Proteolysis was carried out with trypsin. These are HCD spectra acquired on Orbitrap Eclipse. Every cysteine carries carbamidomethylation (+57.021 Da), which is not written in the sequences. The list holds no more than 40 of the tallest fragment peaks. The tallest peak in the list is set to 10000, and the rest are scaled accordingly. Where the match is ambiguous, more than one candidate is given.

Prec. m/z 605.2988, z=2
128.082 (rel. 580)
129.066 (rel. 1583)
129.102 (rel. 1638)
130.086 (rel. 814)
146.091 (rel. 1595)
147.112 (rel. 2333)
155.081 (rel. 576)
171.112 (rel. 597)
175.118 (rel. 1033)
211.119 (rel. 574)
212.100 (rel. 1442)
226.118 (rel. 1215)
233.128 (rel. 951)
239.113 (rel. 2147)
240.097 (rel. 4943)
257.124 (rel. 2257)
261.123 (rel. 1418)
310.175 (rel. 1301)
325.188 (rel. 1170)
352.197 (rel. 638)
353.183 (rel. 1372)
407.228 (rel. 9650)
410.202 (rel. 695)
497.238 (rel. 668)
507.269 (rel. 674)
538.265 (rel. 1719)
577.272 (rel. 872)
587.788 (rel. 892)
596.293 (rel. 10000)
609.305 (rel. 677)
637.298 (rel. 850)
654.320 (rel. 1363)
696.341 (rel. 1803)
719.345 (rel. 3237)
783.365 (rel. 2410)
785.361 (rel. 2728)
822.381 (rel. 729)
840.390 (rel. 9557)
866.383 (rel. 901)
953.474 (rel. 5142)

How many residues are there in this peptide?
11 amino acid residues.

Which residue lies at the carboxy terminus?
Lysine, K.

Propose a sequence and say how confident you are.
{"QQIGSSAMPYK": "confident, 99%"}

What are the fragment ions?
129.102 [y(1)-H2O], 130.086 [y(1)-NH3], 147.112 [y(1)], 171.112 [int(IG)], 233.128 [int(PY-CO)], 239.113 [b(2)-H2O], 240.097 [b(2)-NH3], 257.124 [b(2)], 261.123 [int(PY)], 310.175 [y(2)], 352.197 [b(3)-H2O], 353.183 [b(3)-NH3], 407.228 [y(3)], 410.202 [b(4)-NH3], 497.238 [b(5)-NH3], 538.265 [y(4)], 596.293 [parent-H2O^2], 609.305 [y(5)], 654.320 [b(7)-H2O], 696.341 [y(6)], 783.365 [y(7)], 785.361 [b(8)-H2O], 822.381 [y(8)-H2O], 840.390 [y(8)], 953.474 [y(9)]

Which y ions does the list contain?
y1, y2, y3, y4, y5, y6, y7, y8 and y9.